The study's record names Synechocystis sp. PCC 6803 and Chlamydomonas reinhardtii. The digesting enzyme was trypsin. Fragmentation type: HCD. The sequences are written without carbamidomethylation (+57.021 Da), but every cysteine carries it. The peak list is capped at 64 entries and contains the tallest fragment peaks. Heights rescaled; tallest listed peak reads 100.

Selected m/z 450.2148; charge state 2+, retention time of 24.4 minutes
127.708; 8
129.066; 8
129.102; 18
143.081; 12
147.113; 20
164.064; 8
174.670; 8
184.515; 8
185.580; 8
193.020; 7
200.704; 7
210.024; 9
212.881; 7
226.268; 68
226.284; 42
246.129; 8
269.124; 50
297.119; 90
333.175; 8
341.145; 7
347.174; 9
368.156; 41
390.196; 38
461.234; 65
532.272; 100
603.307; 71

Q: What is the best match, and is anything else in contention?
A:
1. (-17.03)-QGGAAAAGGEK (0.99)

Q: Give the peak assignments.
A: 129.066 is int. GA; 129.102 is y1-H2O; 143.081 is int. AA; 147.113 is y1; 269.124 is a4; 297.119 is b4; 333.175 is y3; 368.156 is b5; 390.196 is y4; 461.234 is y5; 532.272 is y6; 603.307 is y7

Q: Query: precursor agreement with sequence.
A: Calculated m/z: 450.2145; error: +0.7 ppm.

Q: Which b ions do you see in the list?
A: b4 and b5.